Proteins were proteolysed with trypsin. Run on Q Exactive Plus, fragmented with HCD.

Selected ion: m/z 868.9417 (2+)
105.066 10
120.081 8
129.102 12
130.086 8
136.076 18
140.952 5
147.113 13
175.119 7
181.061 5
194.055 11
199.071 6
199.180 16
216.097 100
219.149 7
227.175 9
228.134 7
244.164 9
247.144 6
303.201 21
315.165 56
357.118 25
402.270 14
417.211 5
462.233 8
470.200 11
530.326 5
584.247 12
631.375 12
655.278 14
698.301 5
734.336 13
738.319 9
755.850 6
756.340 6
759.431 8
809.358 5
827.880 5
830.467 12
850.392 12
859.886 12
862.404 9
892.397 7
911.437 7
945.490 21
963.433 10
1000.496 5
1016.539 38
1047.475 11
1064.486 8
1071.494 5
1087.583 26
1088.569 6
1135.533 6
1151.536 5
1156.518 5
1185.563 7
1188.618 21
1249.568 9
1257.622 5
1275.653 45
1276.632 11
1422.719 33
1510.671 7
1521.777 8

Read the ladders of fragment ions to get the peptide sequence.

With a charge of 2+, the precursor at m/z 868.9417 amounts to 1735.869 Da as a neutral molecule.

y series, read from the C-terminus, starting from water plus a proton (19.018):
y1 147.113: +128.095 = K
y ion 303.201: +156.088 = a gap, perhaps R, or G + V
y ion 402.270: +99.069 = V
y ion 530.326: +128.056 = Q
y ion 631.375: +101.049 = T
y ion 759.431: +128.056 = Q
y ion 830.467: +71.036 = A
y ion 945.490: +115.023 = D
y ion 1016.539: +71.049 = A
y ion 1087.583: +71.044 = A
y ion 1188.618: +101.035 = T
y ion 1275.653: +87.035 = S
y ion 1422.719: +147.066 = F
y ion 1521.777: +99.058 = V
Subtracting the last y ion from MH+: 215.10 = a gap, perhaps N + T, or Q + S

Reading from the N-terminal end, the b series starts at a proton (1.007):
b2 216.097: +215.090 = a gap, perhaps N + T, or Q + S
b3 315.165: +99.068 = V
b4 462.233: +147.068 = F

Sequence with mass gaps: [215.090 Da]VFSTAADAQTQV[156.088 Da]K.

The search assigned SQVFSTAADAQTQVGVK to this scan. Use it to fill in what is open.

SQ weighs 215.091, for the gap of 215.090.
GV weighs 156.090, for the gap of 156.088.
The whole peptide comes to 1735.874 Da, against 1735.869 measured.

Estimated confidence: confident, 99%
Peak assignments: 147.113 -> y1, 303.201 -> y3, 402.270 -> y4, 530.326 -> y5, 631.375 -> y6, 759.431 -> y7, 830.467 -> y8, 945.490 -> y9, 1016.539 -> y10, 1087.583 -> y11, 1188.618 -> y12, 1275.653 -> y13, 1422.719 -> y14, 1521.777 -> y15, 216.097 -> b2, 315.165 -> b3, 462.233 -> b4, 129.102 -> y1-H2O, 130.086 -> y1-NH3, 199.071 -> b2-NH3, 219.149 -> int(VF-CO), 228.134 -> int(QV), 247.144 -> int(VF), 120.081 -> F immonium